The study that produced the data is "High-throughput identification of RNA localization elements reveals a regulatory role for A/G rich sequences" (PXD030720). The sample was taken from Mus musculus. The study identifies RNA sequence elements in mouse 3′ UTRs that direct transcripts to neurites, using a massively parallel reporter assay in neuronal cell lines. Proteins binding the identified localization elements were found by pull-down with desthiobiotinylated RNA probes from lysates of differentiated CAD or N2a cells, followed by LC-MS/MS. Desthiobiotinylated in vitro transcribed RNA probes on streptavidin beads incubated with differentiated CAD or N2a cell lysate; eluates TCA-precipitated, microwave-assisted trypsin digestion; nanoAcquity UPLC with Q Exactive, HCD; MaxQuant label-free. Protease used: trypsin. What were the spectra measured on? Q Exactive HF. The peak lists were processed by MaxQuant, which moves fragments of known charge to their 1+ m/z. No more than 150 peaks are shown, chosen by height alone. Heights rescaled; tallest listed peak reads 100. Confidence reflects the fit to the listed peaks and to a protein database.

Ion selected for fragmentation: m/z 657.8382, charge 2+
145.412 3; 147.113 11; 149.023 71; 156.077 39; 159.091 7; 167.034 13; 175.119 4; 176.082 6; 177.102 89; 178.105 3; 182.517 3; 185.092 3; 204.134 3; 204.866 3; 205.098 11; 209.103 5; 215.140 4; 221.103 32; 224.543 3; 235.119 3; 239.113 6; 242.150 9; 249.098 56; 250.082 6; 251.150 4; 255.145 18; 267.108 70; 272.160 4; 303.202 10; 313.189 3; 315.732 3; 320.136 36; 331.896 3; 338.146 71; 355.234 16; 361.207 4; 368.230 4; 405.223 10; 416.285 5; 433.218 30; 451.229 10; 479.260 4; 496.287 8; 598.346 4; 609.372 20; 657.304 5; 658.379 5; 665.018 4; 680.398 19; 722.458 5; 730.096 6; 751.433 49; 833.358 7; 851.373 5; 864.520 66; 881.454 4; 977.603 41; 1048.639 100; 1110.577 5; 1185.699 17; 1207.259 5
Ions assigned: 177.102 -> a2; 156.077 -> y1; 609.372 -> y5; 255.145 -> y2; 205.098 -> b2; 496.287 -> y4; 722.458 -> y6; 1110.577 -> y10; 368.230 -> y3; 479.260 -> y4-NH3; 178.105 -> a2 iso1
Best hit: GFDDGTLLQIVH, 95%
Elemental formula: C59H91N15O19 | Calculated monoisotopic mass: 1313.6616 Da | Precursor mass error: +0.2 ppm | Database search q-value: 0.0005 | Source protein: Large ribosomal subunit protein mL65 (Mrps30, Q9D0G0) | Organism: Mus musculus | Residues the ladder does not order: G1-F2, D3-T6